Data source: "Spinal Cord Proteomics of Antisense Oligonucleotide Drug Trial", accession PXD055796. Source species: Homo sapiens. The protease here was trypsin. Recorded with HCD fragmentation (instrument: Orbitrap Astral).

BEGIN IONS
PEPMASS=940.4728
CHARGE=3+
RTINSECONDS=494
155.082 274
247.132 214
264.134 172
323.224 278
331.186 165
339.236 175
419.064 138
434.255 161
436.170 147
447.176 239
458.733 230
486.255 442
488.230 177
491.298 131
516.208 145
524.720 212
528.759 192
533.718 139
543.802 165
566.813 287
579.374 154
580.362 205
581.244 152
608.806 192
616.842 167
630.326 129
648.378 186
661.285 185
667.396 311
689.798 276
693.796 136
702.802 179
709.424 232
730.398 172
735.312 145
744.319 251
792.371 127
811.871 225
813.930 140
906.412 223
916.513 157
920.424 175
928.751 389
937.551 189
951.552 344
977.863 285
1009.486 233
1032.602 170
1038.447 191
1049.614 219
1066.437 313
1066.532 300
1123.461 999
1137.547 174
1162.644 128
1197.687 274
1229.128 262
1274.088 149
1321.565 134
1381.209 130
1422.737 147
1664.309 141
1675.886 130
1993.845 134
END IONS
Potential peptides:
1. [TMTpro]-ENDENC[Carbamidomethyl]GPTTTVFVGNISEK[TMTpro], 0.99
Chemical formula: C107[13C]14H193N27[15N]4O43S | Calculated mass: 2818.3940 Da | Error: +0.9 ppm | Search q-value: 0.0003 | From protein: RNA-binding protein 25 (RBM25, P49756) | Species: Homo sapiens | Order not fixed by the main ion series: N2-E4, P8-T9, T10-V12, F13-V14, G15-I17, E19-K20
Matched peaks:
m/z 580.36: y(2)
m/z 667.40: y(3)
m/z 951.55: y(6)
m/z 1197.69: y(8)
m/z 434.26: b(1)
m/z 792.37: b(4)
m/z 906.41: b(5)
m/z 1066.44: b(6)
m/z 1123.46: b(7)
m/z 1321.57: b(9)
m/z 1032.60: y(7)-H2O
m/z 1038.45: a(6)